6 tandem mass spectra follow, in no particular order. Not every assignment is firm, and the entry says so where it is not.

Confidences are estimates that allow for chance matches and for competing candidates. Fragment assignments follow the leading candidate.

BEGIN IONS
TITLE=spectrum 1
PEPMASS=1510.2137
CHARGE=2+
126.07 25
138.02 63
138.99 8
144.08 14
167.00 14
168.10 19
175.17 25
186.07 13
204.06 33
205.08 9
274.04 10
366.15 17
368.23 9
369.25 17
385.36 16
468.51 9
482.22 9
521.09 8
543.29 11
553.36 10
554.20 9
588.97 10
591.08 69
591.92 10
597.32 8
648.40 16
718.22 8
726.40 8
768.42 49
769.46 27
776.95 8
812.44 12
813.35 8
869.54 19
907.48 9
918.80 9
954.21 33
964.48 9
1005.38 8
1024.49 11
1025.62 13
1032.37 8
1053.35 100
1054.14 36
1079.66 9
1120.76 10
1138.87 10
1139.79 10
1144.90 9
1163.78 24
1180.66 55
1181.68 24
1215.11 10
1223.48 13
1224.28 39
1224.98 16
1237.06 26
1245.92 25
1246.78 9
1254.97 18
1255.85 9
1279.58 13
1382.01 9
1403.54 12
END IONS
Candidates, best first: not identified

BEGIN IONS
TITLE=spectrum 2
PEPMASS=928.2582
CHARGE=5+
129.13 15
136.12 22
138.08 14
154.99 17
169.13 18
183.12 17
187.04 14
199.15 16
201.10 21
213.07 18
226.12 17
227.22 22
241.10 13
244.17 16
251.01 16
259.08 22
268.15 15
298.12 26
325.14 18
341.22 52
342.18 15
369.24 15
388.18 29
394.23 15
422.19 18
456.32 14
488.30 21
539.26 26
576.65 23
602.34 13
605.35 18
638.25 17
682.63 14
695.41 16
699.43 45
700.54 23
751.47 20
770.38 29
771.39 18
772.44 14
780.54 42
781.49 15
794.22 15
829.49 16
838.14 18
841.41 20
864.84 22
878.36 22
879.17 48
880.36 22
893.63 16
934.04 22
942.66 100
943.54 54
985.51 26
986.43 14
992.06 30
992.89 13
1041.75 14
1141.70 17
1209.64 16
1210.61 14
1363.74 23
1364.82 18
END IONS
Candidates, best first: unidentified

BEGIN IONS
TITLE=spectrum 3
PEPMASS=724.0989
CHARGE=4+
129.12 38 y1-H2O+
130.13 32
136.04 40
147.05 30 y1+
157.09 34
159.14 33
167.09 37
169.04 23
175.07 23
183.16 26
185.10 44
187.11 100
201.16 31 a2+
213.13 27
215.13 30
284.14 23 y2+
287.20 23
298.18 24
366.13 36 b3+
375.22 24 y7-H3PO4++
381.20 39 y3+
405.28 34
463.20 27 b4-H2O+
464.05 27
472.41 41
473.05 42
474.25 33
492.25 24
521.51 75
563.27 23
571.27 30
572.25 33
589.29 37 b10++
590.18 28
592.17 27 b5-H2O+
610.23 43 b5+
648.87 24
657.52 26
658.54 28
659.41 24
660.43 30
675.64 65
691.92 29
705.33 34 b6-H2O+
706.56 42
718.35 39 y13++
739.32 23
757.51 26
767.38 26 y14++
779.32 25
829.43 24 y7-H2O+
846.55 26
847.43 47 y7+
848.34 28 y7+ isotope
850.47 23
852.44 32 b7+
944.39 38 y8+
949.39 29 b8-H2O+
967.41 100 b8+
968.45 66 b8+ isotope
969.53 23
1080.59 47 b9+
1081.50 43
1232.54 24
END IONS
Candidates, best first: {"EVHDELEDLPSPPPPLSPPPTTS[+79.9663]PHK": "75%", "EVHDELEDLPSPPPPLSPPPTT[+79.9663]SPHK": "15%", "EVHDELEDLPSPPPPLSPPPT[+79.9663]TSPHK": "10%"}
Same sequence; the site is what is uncertain.

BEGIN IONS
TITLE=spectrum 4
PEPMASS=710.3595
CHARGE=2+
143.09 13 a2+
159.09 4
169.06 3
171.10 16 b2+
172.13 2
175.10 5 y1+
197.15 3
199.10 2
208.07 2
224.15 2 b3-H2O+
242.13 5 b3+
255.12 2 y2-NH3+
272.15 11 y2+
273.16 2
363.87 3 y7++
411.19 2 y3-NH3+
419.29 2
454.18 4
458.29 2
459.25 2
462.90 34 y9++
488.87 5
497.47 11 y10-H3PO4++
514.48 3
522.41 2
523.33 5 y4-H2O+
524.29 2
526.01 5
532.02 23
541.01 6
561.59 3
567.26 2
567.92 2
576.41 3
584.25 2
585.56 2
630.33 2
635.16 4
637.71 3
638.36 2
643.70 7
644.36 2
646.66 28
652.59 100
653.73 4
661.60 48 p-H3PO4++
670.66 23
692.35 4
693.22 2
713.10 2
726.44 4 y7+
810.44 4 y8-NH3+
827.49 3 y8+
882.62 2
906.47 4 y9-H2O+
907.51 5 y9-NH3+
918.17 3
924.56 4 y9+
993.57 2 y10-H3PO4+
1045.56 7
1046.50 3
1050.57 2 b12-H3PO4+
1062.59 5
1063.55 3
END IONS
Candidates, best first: {"GLASS[+79.9663]PTGGALRPR": "95%"}
Modifications: phosphorylation on S5; Molecular formula: C56H99N20O21P; Precursor error: +0.9 ppm

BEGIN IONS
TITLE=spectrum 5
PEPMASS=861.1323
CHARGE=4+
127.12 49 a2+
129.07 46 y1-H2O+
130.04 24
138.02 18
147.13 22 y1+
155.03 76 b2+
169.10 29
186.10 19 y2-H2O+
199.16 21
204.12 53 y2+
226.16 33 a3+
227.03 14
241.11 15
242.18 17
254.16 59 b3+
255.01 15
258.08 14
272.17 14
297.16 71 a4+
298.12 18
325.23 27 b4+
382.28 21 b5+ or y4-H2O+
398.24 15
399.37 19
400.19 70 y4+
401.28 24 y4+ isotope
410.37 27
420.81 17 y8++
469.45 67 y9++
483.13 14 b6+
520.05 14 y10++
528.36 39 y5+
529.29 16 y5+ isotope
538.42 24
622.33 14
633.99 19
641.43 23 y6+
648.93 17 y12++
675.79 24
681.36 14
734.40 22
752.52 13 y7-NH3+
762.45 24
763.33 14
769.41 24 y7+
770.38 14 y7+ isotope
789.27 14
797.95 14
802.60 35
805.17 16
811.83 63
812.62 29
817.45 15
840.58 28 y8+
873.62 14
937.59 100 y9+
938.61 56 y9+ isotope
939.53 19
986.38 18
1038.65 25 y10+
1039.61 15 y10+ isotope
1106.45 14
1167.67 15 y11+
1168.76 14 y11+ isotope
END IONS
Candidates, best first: {"GPVAGTGEDSESSSKEESDS[+79.9663]EEETPAQIKPVGK": "25%", "GPVAGTGEDSESSSKEES[+79.9663]DSEEETPAQIKPVGK": "20%", "GPVAGTGEDS[+79.9663]ESSSKEESDSEEETPAQIKPVGK": "15%", "GPVAGTGEDSESS[+79.9663]SKEESDSEEETPAQIKPVGK": "15%"}
Same sequence; the site is what is uncertain.

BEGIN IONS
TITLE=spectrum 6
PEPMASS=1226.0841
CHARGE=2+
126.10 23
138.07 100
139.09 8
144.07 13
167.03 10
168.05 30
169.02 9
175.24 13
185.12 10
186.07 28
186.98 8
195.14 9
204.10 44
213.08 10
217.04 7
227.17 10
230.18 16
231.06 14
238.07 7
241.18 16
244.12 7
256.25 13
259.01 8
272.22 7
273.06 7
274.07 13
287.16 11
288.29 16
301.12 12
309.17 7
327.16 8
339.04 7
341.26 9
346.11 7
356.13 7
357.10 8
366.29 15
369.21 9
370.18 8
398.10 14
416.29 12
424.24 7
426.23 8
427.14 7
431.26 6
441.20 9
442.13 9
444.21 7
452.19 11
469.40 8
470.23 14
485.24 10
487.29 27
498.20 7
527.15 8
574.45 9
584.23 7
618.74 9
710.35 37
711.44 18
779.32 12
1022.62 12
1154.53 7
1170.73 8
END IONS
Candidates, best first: unidentified

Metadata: The sample analysed here came from Mus musculus. Instrument for these spectra: Orbitrap Fusion Lumos. Fragment masses are of low resolution, good to about 0.5 m/z.